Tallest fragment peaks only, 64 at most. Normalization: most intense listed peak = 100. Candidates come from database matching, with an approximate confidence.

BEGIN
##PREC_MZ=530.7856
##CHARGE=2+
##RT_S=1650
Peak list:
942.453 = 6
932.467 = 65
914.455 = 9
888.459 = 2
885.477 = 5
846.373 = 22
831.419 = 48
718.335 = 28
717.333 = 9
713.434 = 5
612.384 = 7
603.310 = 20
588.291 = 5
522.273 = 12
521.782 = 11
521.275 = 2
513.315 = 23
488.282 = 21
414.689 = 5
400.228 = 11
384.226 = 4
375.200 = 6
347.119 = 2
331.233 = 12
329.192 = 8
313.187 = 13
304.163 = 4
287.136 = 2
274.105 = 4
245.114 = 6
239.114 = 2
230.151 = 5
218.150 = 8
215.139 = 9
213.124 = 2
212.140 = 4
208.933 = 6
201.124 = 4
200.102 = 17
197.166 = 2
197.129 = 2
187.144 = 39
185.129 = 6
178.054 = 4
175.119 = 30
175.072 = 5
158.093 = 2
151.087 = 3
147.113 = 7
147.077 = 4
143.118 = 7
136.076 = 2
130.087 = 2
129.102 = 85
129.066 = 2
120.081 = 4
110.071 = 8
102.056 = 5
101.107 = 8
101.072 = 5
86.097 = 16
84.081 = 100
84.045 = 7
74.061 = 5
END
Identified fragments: 175.119: y1, 304.163: y2, 375.200: y3, 488.282: y4, 603.310: y5, 718.335: y6, 831.419: y7, 932.467: y8, 230.151: b2, 158.093: y1-NH3, 287.136: y2-NH3, 914.455: y8-H2O, 212.140: b2-H2O, 213.124: b2-NH3, 101.107: a1, 521.782: parent-H2O++, 522.273: parent-NH3++, 74.061: immonium T, 84.045: immonium E-H2O, 84.081: immonium K-NH3, 86.097: immonium L/I, 102.056: immonium E
Interpretation: KTLDDIAER [99%]
Mods: none
Error: +0.6 ppm
Explained intensity: 52%
Bonds covered: 8 of 8
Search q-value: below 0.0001
Precursor neutral mass: 1059.557 Da
Residues whose order the peaks leave open: none
Likely interfering peptide: SSGDTVLAPGR (2+), giving 175.072: b2, 329.192: y3, 347.119: b4, 400.228: y4, 513.315: y5, 612.384: y6, 713.434: y7, 885.477: y9

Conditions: The sample was taken from Amycolatopsis mediterranei S699. The sample: material: cells. Peptides were produced with trypsin as the protease. Measured on Q Exactive.